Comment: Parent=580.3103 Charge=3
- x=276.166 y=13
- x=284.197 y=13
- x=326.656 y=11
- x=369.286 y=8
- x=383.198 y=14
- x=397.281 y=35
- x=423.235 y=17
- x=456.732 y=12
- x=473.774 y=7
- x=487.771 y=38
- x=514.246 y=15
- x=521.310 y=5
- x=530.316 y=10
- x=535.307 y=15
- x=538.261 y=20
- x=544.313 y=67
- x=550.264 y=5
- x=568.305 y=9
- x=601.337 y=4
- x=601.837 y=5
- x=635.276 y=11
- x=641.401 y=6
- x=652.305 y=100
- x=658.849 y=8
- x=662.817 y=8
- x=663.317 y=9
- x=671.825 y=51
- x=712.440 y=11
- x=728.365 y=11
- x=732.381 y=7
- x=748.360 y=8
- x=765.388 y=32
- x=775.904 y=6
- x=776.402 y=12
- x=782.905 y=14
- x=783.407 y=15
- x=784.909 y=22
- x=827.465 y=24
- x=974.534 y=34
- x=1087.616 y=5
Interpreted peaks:
  276.17 y2
  284.20 b3
  326.66 y5²⁺
  369.29 a4
  383.20 y6²⁺
  397.28 b4
  423.24 y3
  456.73 y7²⁺
  514.25 y8²⁺
  538.26 y4
  635.28 y5-NH3
  641.40 b6
  652.31 y5
  662.82 y11-H2O²⁺
  663.32 y11-NH3²⁺
  671.83 y11²⁺
  712.44 b7
  728.37 y12²⁺
  748.36 y6-NH3
  765.39 y6
  775.90 y13-H2O²⁺
  776.40 y13-NH3²⁺
  784.91 y13²⁺
  827.47 b8
  974.53 b9
  1087.62 b10
Proposed peptide: VAILPFADFINDFTR
Confidence: 99%
Alternatives: n/a
Explained intensity: 71% | Cleavages seen: 11 of 14 | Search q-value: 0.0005 | Neutral mass: 1737.909 Da | Order not fixed by the main ion series: V1-A2, P5-F6, T14-R15

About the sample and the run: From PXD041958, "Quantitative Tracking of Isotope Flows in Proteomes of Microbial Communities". Chemoautotrophic acid mine drainage biofilms grown in laboratory bioreactors with (15NH4)2SO4 as nitrogen source; whole-cell protein extract digested and analysed by LC-MS/MS on an LTQ Orbitrap Velos with Orbitrap MS2. Conditions of this sample: organism: acid mine drainage microbial community; material: biofilm; time: time point 0; setting: laboratory bioreactor, 40 °C, aerobic. The peptides come from proteins digested with trypsin. Acquisition details: instrument LTQ Orbitrap Velos, fragmentation CID.